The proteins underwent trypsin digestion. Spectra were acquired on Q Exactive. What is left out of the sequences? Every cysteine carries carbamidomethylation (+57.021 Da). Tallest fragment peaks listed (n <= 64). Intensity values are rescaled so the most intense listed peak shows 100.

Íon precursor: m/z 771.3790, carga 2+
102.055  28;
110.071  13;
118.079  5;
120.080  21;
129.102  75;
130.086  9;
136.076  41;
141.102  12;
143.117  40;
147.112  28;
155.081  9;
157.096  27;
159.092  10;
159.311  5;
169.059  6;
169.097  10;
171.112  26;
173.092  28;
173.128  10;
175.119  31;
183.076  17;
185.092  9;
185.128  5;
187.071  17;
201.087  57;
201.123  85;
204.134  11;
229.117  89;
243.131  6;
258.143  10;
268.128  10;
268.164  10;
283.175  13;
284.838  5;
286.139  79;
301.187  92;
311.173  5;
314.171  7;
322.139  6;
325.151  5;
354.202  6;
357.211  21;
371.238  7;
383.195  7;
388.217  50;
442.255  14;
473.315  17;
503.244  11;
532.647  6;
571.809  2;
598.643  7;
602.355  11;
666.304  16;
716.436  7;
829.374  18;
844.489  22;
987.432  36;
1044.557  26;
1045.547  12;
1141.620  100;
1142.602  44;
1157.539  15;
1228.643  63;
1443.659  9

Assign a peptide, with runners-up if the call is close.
{"VEGVGISAYYDSPGK": "99%"}

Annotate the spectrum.
102.06 -> imm. E, 129.10 -> y1-H2O, 130.09 -> y1-NH3, 136.08 -> imm. Y, 147.11 -> y1, 201.12 -> a2, 204.13 -> y2, 229.12 -> b2, 258.14 -> a3, 268.13 -> b3-H2O, 283.18 -> y3-H2O, 286.14 -> b3, 301.19 -> y3, 322.14 -> internal-SAY, 357.21 -> internal-VGIS, 388.22 -> y4, 503.24 -> y5, 666.30 -> y6, 829.37 -> y7, 987.43 -> y9, 1157.54 -> y11
Probable co-eluting peptide: EAISPAEELEGLKR, 2+, precursor 771.41. Ions: 175.12 -> y1, 201.09 -> b2, 314.17 -> b3, 473.32 -> y4, 602.36 -> y5, 844.49 -> y7, 1141.62 -> y10, 1228.64 -> y11